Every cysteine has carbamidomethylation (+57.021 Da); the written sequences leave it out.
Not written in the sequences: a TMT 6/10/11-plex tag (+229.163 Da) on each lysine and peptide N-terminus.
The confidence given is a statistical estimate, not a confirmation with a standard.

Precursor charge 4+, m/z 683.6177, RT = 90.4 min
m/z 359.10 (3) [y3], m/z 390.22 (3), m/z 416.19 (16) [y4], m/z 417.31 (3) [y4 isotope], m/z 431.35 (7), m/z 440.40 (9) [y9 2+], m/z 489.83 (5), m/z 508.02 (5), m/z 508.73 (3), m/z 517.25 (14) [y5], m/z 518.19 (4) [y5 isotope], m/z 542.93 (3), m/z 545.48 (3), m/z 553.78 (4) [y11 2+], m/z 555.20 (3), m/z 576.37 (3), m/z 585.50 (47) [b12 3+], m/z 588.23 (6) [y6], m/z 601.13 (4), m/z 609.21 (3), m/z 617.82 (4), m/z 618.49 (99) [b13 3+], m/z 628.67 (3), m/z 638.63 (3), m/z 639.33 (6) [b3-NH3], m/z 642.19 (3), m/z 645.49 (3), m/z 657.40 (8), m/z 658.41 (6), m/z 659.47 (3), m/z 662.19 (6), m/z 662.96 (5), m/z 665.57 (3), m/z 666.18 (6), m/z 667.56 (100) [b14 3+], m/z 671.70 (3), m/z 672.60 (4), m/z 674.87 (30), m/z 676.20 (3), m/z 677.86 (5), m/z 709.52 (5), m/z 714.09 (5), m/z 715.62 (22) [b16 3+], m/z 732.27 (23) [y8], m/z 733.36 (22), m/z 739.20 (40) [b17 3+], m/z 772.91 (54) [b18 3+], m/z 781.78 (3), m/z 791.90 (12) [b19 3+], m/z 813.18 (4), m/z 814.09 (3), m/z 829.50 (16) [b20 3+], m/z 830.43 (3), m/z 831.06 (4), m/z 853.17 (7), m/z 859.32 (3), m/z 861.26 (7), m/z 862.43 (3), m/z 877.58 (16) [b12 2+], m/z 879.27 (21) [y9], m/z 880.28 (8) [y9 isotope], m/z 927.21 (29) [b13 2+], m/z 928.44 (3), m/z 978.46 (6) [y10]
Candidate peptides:
1. RNRDEDPTLLWQVFGSATGLAR - near certain
Modifications: only the fixed ones; Molecular formula: C117[13C]4H192N35[15N]O36; Error: +0.5 ppm; Bond coverage: 9 of 21; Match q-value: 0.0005; Protein match: Voltage-dependent calcium channel subunit alpha-2/delta-1 (Cacna2d1, O08532); Residues: 195-216

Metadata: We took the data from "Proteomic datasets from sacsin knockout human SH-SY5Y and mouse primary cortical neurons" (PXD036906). Sample from Mus musculus. Digestion of the proteins employed trypsin. Peptides were fragmented with CID. Fragments were measured at unit resolution, so match them within 0.5 m/z.